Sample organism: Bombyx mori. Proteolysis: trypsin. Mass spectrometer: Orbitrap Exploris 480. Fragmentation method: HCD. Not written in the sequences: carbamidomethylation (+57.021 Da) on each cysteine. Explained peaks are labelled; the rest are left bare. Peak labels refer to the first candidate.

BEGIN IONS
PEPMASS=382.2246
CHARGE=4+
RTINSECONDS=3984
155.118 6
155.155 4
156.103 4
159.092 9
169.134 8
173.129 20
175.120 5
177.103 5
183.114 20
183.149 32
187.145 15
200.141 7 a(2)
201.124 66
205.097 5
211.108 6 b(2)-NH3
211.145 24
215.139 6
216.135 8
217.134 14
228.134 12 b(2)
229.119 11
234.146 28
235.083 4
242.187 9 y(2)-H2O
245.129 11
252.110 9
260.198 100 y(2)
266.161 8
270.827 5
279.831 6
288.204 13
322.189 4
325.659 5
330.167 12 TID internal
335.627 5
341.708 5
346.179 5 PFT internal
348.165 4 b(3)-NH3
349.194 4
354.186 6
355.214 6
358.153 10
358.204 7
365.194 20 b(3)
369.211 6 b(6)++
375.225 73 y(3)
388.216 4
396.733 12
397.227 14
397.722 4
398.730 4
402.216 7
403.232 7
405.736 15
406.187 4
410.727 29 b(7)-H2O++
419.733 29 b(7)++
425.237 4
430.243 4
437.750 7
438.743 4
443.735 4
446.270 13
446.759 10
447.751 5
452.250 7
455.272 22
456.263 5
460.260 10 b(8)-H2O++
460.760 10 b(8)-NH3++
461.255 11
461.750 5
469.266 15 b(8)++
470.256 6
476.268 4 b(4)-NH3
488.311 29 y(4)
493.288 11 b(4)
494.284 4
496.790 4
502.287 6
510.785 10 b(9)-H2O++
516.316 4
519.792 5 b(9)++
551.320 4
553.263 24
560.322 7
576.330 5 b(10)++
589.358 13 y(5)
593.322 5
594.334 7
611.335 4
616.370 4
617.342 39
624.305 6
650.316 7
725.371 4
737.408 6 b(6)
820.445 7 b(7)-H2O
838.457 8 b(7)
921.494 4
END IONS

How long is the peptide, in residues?
The peptide has 13 residues.

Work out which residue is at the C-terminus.
Lysine, K.

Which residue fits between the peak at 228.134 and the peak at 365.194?
Gap: 137.060 | Match: histidine (H) | Residue mass: 137.059

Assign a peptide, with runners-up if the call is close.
{"LNHKPFTVTIDIK": "99%"}

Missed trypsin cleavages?
Missed sites: 0.

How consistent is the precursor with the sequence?
The deviation from the calculated m/z of 382.2239 is +1.9 ppm.

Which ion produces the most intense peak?
Identity of m/z 260.198: y(2) - the last 2 residues (IK), charge 1+.